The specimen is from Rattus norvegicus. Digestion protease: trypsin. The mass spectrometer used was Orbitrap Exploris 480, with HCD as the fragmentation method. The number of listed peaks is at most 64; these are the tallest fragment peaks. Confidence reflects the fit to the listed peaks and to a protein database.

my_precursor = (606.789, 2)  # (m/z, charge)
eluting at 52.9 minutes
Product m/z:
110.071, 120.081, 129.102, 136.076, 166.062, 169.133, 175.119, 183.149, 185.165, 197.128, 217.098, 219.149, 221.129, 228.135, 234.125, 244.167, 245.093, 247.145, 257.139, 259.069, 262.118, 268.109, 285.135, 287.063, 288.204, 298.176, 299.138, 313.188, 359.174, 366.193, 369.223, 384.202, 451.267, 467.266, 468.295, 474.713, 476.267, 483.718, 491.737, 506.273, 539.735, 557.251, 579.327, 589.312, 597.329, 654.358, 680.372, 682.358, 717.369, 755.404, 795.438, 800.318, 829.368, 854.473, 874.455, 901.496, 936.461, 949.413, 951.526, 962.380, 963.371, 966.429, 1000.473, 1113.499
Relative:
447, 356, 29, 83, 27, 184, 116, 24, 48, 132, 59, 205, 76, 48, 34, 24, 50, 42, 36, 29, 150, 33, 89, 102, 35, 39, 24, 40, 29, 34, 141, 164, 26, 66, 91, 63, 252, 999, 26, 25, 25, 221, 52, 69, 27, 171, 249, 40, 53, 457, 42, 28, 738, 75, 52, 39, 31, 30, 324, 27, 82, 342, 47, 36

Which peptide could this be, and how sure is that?
- VFHC(mmts)TQYIR (99%)

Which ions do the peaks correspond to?
  175.12 y1 +R
  288.20 y2 +I
  451.27 y3 +Y
  579.33 y4 +Q
  680.37 y5 +T
  829.37 y6 +C(mmts)
  966.43 y7 +H
  483.72 y7++
  1113.50 y8 +F
  557.25 y8++
  247.15 b2 +VF
  384.20 b3 +H
  474.71 y7-H2O++
  366.19 b3-H2O
  219.15 a2
  257.14 FH-CO internal
  259.07 HC(mmts)-CO internal
  285.14 FH internal
  287.06 HC(mmts) internal
  110.07 Imm-H
  120.08 Imm-F
  136.08 Imm-Y
Further peaks fit a co-eluting peptide: FNPVTGEVPPR, 2+, precursor 606.83. Ions: b2 262.12, b3 359.17, y3 369.22, y4 468.30, y6 654.36, y7 755.40, y8 854.47, y9 951.53